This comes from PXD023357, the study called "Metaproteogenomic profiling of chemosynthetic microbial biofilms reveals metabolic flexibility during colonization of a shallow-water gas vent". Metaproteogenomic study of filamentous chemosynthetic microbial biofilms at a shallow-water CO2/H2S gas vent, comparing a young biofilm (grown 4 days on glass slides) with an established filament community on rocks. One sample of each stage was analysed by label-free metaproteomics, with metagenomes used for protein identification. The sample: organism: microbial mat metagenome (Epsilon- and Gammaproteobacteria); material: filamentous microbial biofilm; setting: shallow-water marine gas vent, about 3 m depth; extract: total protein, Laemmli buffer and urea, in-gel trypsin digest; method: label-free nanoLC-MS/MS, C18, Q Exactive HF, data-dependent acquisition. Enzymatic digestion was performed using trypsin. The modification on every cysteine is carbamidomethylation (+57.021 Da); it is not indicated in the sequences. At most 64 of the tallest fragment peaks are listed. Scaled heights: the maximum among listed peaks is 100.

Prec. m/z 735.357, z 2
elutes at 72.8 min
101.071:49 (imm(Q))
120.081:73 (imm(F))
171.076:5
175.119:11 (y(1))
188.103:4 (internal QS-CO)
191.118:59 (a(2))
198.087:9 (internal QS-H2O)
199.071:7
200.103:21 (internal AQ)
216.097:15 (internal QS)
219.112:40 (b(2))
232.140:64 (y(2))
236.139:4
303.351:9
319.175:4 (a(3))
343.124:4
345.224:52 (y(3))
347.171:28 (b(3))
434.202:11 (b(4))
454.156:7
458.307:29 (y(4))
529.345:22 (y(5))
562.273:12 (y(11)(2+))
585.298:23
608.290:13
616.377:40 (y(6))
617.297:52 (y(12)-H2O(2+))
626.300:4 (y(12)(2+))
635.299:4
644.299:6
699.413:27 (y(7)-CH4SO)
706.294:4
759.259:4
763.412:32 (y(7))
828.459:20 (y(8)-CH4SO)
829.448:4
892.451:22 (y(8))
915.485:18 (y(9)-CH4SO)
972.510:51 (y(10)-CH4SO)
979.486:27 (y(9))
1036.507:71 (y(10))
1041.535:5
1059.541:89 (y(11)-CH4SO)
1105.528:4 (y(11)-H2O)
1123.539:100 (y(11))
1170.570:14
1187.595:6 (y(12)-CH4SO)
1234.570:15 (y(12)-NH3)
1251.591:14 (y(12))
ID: FAQSGSEM(+15.99)SALLGR [confident]
Elemental formula: C61H100N18O22S
Theoretical neutral mass: 1468.6980 Da
Measured neutral mass: 1468.699 Da